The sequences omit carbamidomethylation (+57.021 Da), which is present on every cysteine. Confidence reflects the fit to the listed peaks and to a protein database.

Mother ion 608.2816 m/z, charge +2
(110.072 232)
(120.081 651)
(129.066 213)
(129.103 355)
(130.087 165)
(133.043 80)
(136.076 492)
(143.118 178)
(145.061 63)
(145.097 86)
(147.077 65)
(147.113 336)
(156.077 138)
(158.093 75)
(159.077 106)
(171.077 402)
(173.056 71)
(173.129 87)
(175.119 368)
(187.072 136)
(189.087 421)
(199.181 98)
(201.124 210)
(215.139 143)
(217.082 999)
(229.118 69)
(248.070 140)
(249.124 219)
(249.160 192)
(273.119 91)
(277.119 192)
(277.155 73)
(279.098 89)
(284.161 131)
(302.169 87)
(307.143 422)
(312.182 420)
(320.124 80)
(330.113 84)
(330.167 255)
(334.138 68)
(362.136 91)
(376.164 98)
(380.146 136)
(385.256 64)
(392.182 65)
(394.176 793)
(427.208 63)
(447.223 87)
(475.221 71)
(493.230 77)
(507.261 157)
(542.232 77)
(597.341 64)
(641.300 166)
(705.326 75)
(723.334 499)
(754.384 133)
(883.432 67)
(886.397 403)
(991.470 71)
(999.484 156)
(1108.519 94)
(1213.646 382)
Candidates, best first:
1) TDLYDTISCK [high, 99%]
Modified residues: only the fixed ones
Chemical formula: C51H82N12O20S
Theoretical neutral mass: 1214.5489 Da
Precursor error: -0.2 ppm
Matched intensity: 57%
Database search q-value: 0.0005
Protein's organism: Spodoptera frugiperda
Measured neutral mass: 1214.549 Da
Order not fixed by the main ion series: T1-D2, D5-T6
Peak annotations:
(110.072 232) <unknown>
(120.081 651) <unknown>
(129.066 213) <unknown>
(129.103 355) <y1-H2O>
(130.087 165) <y1-NH3>
(133.043 80) <immonium C(cam)>
(136.076 492) <immonium Y>
(143.118 178) <unknown>
(145.061 63) <unknown>
(145.097 86) <unknown>
(147.077 65) <unknown>
(147.113 336) <y1>
(156.077 138) <unknown>
(158.093 75) <unknown>
(159.077 106) <unknown>
(171.077 402) <unknown>
(173.056 71) <unknown>
(173.129 87) <IS-CO internal>
(175.119 368) <unknown>
(187.072 136) <unknown>
(189.087 421) <a2>
(199.181 98) <unknown>
(201.124 210) <IS internal>
(215.139 143) <TI internal>
(217.082 999) <b2>
(229.118 69) <DL internal>
(248.070 140) <SC internal>
(249.124 219) <unknown>
(249.160 192) <LY-CO internal>
(273.119 91) <unknown>
(277.119 192) <unknown>
(277.155 73) <LY internal>
(279.098 89) <YD internal>
(284.161 131) <unknown>
(302.169 87) <a3>
(307.143 422) <y2>
(312.182 420) <unknown>
(320.124 80) <unknown>
(330.113 84) <unknown>
(330.167 255) <b3>
(334.138 68) <unknown>
(362.136 91) <YDT-H2O internal>
(376.164 98) <y3-H2O>
(380.146 136) <YDT internal>
(385.256 64) <unknown>
(392.182 65) <DLY internal>
(394.176 793) <y3>
(427.208 63) <unknown>
(447.223 87) <unknown>
(475.221 71) <b4-H2O>
(493.230 77) <b4>
(507.261 157) <y4>
(542.232 77) <unknown>
(597.341 64) <unknown>
(641.300 166) <unknown>
(705.326 75) <y6-H2O>
(723.334 499) <y6>
(754.384 133) <unknown>
(883.432 67) <unknown>
(886.397 403) <y7>
(991.470 71) <unknown>
(999.484 156) <y8>
(1108.519 94) <unknown>
(1213.646 382) <unknown>

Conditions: The study's record names Spodoptera frugiperda and Trichoplusia ni. Sample conditions: strain: Sf21; material: cells; extract: tryptic peptides, high pH reversed-phase prefractionated; method: MaxQuant Andromeda peak list, HCD FTMS. Peptides were produced with trypsin as the protease. Processing: isotope clusters collapsed and converted to charge 1; other peaks left as measured.